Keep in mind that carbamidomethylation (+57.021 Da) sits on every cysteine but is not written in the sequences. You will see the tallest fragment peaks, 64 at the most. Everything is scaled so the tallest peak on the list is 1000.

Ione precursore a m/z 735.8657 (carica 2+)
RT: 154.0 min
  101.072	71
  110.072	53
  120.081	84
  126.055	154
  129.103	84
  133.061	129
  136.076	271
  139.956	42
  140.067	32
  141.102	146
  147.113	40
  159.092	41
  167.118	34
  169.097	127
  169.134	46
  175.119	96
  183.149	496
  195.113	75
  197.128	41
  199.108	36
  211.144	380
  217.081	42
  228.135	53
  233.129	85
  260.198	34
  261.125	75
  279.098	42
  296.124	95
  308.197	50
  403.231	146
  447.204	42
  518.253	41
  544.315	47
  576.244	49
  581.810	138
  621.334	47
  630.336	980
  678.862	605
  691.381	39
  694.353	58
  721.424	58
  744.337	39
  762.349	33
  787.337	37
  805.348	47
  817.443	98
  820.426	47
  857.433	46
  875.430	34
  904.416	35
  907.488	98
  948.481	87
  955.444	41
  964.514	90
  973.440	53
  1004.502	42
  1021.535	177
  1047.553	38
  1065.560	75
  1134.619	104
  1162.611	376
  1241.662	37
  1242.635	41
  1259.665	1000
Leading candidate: APVYLFEQVQYN (probable)
Precursor error: -1.5 ppm | Measured neutral mass: 1469.717 Da
Ion assignments: 101.072 = imm(Q), 120.081 = imm(F), 133.061 = y1, 136.076 = imm(Y), 141.102 = a2, 169.097 = b2, 279.098 = y2-NH3, 296.124 = y2, 544.315 = b5, 691.381 = b6, 762.349 = y6-H2O, 820.426 = b7, 948.481 = b8, 1047.553 = b9

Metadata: Experimental condition: organism: Gallus gallus; fraction: high-pH fraction 7. Protein digestion was performed with trypsin. Fragment spectra were generated by HCD and measured on Q Exactive.